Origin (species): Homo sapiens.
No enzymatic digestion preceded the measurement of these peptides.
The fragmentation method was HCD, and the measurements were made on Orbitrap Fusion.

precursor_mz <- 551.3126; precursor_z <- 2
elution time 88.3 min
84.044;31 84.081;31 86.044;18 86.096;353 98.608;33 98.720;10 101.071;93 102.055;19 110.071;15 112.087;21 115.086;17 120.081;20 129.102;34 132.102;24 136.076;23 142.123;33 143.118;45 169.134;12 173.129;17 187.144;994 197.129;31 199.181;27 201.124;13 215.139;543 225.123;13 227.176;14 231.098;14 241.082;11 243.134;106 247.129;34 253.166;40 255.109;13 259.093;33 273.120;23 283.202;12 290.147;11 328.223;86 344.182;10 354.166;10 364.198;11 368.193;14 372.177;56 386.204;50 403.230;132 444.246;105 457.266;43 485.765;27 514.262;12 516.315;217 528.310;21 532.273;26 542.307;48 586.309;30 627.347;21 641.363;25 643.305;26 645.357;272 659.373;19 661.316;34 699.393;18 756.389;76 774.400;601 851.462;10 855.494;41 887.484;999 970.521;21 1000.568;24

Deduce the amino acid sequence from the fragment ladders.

The 2+ precursor ion, m/z 551.3126, has neutral mass 1100.611 Da.

From a start of water plus a proton (19.018), the y ions read from the C-terminal end:
y1 132.102: +113.084 = L/I
y2 247.129: +115.027 = D
y3 403.230: +156.101 = R
y4 516.315: +113.085 = L/I
y5 645.357: +129.042 = E
y6 774.400: +129.043 = E
y7 887.484: +113.084 = L/I
y8 1000.568: +113.084 = L/I
From the last y ion to the intact peptide (MH+): 101.05 = T

b ladder, read from the N-terminal end, beginning with a proton (1.007):
b2 215.139: +214.132 = a gap that may be L/I + T (this step gives no order)
b3 328.223: +113.084 = L/I
b4 457.266: +129.043 = E
b5 586.309: +129.043 = E
b6 699.393: +113.084 = L/I
b7 855.494: +156.101 = R
b8 970.521: +115.027 = D
From the final b ion to the full peptide (MH+, water subtracted): 113.09 = L/I

With a calculated mass of 1100.608 Da, TLLEEIRDL is the matched peptide. The masses do not tell L from I, so that choice is not read from the ladders.

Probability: 0.99
Marked peaks: {"887.484": "y7", "187.144": "a2", "774.400": "y6", "215.139": "b2", "86.096": "L/I immonium", "645.357": "y5", "516.315": "y4", "403.230": "y3", "243.134": "LE internal", "444.246": "y7^2", "328.223": "b3", "756.389": "y6-H2O", "372.177": "LEE internal", "386.204": "y3-NH3", "542.307": "p-H2O^2", "457.266": "b4", "855.494": "b7", "247.129": "y2", "259.093": "EE internal", "197.129": "b2-H2O", "84.044": "E-H2O immonium", "586.309": "b5", "199.181": "LL-CO internal", "485.765": "b8^2", "132.102": "y1", "1000.568": "y8", "112.087": "R-NH3 immonium", "627.347": "y5-H2O", "970.521": "b8", "102.055": "E immonium", "699.393": "b6", "227.176": "LL internal", "231.098": "EE-CO internal", "225.123": "LE-H2O internal", "514.262": "EIRD internal", "241.082": "EE-H2O internal", "354.166": "LEE-H2O internal"}